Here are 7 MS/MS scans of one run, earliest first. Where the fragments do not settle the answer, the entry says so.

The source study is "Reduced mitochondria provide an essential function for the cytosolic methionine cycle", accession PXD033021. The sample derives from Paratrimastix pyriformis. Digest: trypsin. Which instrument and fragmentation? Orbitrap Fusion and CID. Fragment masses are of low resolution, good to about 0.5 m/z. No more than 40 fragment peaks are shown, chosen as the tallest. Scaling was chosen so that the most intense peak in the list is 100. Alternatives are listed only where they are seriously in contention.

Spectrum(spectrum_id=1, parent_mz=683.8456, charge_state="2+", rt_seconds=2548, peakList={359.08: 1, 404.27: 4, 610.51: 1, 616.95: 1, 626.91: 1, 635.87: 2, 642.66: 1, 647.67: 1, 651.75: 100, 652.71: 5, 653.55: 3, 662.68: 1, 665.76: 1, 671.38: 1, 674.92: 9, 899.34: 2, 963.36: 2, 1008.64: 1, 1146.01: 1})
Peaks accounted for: 674.92 (precursor-H2O++), 404.27 (y4+)
Rank 1: (tmt)-ELM(ox)QSETGAR [0.60]
Neutral mass: 1365.677 Da

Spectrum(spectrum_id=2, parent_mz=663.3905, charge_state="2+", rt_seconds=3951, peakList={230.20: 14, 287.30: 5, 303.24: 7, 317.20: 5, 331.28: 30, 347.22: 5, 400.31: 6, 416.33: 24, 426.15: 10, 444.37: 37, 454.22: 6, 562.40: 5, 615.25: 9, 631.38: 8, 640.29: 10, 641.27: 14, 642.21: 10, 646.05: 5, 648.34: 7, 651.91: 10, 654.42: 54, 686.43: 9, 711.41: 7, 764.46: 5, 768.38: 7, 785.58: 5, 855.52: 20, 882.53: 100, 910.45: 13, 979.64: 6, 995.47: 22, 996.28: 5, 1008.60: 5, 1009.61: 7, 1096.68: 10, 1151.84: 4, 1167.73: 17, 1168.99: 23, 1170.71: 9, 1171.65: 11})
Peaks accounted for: 882.53 (y9+), 654.42 (precursor-H2O++), 444.37 (b2+), 331.28 (b1+), 416.33 (a2+), 995.47 (y10+), 855.52 (b7+), 426.15 (b2-H2O+), 640.29 (b4+), 615.25 (y6+), 686.43 (y7+), 711.41 (b5+), 303.24 (a1+), 454.22 (y4-NH3+), 785.58 (y8+), 996.28 (y10+ 13C), 1151.84 (b10+)
Rank 1: (tmt)-TLPVAGSPQAR [0.99]
Matched intensity: 63%
Neutral mass: 1324.766 Da

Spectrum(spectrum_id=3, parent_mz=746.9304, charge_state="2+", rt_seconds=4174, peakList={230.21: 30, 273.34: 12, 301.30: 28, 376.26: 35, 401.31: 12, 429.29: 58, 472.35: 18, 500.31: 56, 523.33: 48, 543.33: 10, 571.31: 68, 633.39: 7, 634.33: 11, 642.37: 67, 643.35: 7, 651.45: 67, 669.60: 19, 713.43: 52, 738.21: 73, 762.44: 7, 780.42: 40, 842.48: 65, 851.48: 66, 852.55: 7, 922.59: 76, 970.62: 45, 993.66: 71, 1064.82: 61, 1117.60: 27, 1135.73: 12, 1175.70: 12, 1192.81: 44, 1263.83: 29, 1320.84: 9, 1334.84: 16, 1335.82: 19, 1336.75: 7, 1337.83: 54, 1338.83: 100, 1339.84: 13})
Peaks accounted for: 922.59 (y6+), 738.21 (precursor-H2O++), 993.66 (y7+), 571.31 (b4+), 651.45 (y3+), 642.37 (b5+), 851.48 (y5+), 842.48 (b7+), 429.29 (b2+), 500.31 (b3+), 713.43 (b6+), 523.33 (y2+), 970.62 (b8+), 1192.81 (y9+), 780.42 (y4+), 376.26 (y1+), 301.30 (b1+), 1117.60 (b9+), 472.35 (a3+), 401.31 (a2+), 273.34 (a1+), 1175.70 (y9-NH3+), 634.33 (y3-NH3+), 543.33 (a4+), 633.39 (y3-H2O+), 762.44 (y4-H2O+), 643.35 (b5+ 13C), 852.55 (y5+ 13C)
Rank 1: (tmt)-AQAAAAEQFK(tmt) [0.99]
Matched intensity: 75%
Neutral mass: 1491.846 Da

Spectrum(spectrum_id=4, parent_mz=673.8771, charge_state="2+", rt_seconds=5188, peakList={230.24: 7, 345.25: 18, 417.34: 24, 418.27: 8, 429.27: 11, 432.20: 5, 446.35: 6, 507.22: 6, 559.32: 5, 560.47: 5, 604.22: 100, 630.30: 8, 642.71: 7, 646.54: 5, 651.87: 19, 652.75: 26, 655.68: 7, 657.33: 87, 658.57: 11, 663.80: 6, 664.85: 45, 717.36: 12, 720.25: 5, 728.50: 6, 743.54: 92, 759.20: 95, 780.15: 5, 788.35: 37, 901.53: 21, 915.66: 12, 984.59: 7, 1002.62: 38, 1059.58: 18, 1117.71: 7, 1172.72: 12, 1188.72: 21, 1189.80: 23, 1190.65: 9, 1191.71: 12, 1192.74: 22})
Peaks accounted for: 604.22 (b4+), 743.54 (y7+), 664.85 (precursor-H2O++), 1002.62 (y10+), 788.35 (b6+), 901.53 (b7+), 1059.58 (b9+), 345.25 (b1+ or y3+), 717.36 (b5+), 1172.72 (b10+), 915.66 (y9+), 429.27 (y4-NH3+), 630.30 (y6+), 446.35 (y4+), 432.20 (b2+), 559.32 (y5+)
Rank 1: (tmt)-DSGDIAITGIR [0.99]
Matched intensity: 51%
Neutral mass: 1345.740 Da

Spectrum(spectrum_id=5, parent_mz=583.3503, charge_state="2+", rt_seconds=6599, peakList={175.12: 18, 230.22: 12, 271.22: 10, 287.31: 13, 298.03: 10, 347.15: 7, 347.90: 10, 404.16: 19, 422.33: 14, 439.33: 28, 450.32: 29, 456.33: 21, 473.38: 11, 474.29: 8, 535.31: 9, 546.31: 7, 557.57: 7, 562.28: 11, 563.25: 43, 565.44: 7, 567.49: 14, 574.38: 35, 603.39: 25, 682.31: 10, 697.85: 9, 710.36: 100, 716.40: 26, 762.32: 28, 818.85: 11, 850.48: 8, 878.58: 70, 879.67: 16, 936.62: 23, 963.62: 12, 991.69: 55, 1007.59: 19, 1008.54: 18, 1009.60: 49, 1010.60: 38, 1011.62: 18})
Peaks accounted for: 710.36 (b4+), 878.58 (b6+), 991.69 (b7+), 563.25 (b3+), 574.38 (precursor-H2O++), 450.32 (b2+), 439.33 (y4-NH3+), 716.40 (y6+), 603.39 (y5+), 456.33 (y4+), 175.12 (y1+), 422.33 (a2+), 287.31 (b1+), 963.62 (a7+), 271.22 (y2-NH3+), 535.31 (a3+), 546.31 (b3-NH3+)
Rank 1: (tmt)-GYIFPALR [0.99]
Matched intensity: 59%
Neutral mass: 1164.686 Da

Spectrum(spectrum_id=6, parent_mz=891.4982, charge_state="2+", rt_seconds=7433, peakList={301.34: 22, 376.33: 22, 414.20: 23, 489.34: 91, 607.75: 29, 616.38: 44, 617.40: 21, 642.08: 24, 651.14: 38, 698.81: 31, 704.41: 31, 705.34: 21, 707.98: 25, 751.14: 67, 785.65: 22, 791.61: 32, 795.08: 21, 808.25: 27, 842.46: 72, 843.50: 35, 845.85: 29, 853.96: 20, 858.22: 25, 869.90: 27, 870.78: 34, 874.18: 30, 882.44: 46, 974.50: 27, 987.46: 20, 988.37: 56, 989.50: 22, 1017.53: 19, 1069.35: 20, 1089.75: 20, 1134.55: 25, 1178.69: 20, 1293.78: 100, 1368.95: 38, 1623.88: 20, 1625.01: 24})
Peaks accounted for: 1293.78 (b9+), 489.34 (y2+), 882.44 (precursor-H2O++), 1368.95 (y9+), 808.25 (b5+), 974.50 (y6+), 1134.55 (y7+), 414.20 (b2+), 301.34 (b1+), 376.33 (y1+), 1178.69 (b8+)
Rank 1: (tmt)-ALSFC(cam)LQEDLK(tmt) [0.99]
Matched intensity: 33%
Neutral mass: 1780.982 Da

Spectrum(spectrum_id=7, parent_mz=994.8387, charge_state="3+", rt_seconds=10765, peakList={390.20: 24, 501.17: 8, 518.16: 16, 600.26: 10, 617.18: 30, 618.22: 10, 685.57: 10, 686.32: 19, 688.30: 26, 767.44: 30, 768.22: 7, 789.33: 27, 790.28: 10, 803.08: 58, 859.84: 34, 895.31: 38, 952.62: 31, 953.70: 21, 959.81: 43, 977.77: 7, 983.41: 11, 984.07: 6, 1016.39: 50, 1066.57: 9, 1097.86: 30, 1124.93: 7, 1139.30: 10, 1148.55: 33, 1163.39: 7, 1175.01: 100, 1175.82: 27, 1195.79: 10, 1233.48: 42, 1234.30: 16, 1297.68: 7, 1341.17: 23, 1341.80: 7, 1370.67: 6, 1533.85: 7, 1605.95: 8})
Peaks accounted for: 1175.01 (b21-H2O++), 803.08 (b14++), 1016.39 (b18++), 959.81 (b17++), 1233.48 (b22++), 895.31 (b16++), 859.84 (b15++), 1148.55 (b20++), 952.62 (y8+), 1097.86 (b19++), 767.44 (b13++), 617.18 (y5+), 789.33 (y7+), 688.30 (y6+), 390.20 (y3+), 1341.17 (b24++), 953.70 (y8+ 13C), 518.16 (y4+), 790.28 (y7+ 13C), 600.26 (y5-NH3+), 618.22 (y5+ 13C), 501.17 (y4-NH3+), 1533.85 (b13+), 1370.67 (b12+)
Rank 1: (tmt)-LQGGAANDDDLAYALAELYTAVQSQR [0.90]
Matched intensity: 81%
Neutral mass: 2981.494 Da